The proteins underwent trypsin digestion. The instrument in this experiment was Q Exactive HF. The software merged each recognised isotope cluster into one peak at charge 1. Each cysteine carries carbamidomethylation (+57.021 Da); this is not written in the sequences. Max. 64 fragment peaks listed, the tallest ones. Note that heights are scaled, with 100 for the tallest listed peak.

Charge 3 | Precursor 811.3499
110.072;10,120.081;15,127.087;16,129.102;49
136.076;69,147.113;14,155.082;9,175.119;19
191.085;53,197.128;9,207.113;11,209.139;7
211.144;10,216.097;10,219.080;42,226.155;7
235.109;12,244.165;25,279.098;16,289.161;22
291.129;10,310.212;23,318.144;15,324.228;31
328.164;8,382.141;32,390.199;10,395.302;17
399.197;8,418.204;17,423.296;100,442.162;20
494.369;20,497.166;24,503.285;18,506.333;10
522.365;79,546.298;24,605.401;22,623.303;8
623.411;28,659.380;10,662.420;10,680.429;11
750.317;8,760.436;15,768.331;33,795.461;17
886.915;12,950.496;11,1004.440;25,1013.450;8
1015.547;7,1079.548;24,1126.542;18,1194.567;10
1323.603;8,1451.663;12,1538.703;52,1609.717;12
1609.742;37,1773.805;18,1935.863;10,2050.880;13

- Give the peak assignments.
  136.08 = Y immonium, 155.08 = b2-CH4SO, 175.12 = y1, 191.09 = a2, 216.10 = internal-ASG, 219.08 = b2, 289.16 = y2, 318.14 = b3-CH4SO, 382.14 = b3, 418.20 = y3, 442.16 = internal-YDY, 497.17 = b4, 546.30 = y4, 659.38 = y5, 760.44 = y6, 886.92 = y15 2+, 950.50 = y7, 1079.55 = y8, 1194.57 = y9, 1323.60 = y10, 1451.66 = y12, 1538.70 = y13, 1609.74 = y14, 1935.86 = y16, 2050.88 = y17

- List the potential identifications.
  M[Oxidation]AYDYYASGAEDEW[Trp->Kynurenin]TLKENR (90%)

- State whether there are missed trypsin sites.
  1, after K17.